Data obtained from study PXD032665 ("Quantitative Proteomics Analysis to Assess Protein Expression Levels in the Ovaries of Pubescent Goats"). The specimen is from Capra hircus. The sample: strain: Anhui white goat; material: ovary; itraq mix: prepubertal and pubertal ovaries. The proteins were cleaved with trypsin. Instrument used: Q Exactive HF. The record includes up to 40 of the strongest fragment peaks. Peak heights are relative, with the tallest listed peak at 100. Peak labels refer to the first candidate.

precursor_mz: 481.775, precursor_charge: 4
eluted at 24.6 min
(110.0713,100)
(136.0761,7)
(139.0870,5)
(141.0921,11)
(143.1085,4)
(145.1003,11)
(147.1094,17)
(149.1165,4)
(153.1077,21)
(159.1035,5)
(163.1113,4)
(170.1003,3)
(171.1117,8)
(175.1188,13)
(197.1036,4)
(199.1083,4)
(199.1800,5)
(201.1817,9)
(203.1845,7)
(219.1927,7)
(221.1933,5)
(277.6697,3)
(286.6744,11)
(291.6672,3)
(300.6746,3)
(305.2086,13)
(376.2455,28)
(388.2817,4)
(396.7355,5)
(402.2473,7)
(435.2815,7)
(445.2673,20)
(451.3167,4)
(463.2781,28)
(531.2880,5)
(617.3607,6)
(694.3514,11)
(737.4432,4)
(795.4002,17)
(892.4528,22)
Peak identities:
110.0713 → imm(H)
136.0761 → imm(Y)
171.1117 → int(PT-CO)
175.1188 → y1
199.1083 → int(PT)
291.6672 → b3-H2O++
300.6746 → b3++
376.2455 → b1
402.2473 → y3
435.2815 → a2
445.2673 → b2-H2O
463.2781 → b2
531.2880 → y4
694.3514 → y5
795.4002 → y6
892.4528 → y7
Match: [iTRAQ8plex]-ASHK[iTRAQ8plex]PTYENLR, probability 0.99
Mods: an iTRAQ 8-plex tag on the N-terminus and an iTRAQ 8-plex tag on K4
Molecular formula: C71[13C]14H138N24[15N]2O24
Calculated monoisotopic mass: 1923.0788 Da
Intensity explained: 62%
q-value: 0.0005